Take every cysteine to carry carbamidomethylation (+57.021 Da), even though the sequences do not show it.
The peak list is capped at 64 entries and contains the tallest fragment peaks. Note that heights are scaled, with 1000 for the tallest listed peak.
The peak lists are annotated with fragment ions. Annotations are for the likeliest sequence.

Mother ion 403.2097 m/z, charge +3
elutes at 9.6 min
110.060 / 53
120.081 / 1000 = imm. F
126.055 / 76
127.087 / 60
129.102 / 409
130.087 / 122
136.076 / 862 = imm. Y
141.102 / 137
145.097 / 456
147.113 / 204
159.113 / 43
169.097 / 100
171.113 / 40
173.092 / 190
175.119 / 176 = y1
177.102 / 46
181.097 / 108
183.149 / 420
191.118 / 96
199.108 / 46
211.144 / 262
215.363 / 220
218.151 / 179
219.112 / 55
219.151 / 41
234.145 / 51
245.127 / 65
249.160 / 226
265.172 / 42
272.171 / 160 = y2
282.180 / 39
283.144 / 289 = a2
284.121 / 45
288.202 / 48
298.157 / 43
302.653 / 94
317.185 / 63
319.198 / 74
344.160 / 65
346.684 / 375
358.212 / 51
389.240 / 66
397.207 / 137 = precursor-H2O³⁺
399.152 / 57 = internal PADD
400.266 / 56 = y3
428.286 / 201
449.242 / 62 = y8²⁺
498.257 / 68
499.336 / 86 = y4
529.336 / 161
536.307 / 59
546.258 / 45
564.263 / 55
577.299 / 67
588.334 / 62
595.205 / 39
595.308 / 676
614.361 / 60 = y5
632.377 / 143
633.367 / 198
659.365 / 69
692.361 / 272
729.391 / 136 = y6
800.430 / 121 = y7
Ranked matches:
1. FYPADDVKPR (very high, 99%)
Elemental formula: C56H82N14O16
Monoisotopic mass: 1206.6033 Da
Backbone bonds with an ion: 8 of 9

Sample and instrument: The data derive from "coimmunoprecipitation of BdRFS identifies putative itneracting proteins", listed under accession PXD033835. Taxonomy: Brachypodium distachyon. Conditions of this sample: material: leaf; health: healthy; extract: co-immunoprecipitation eluate, in-gel trypsin digest. Digest: trypsin. The peptide ions were fragmented by HCD; the mass spectrometer was Q Exactive HF.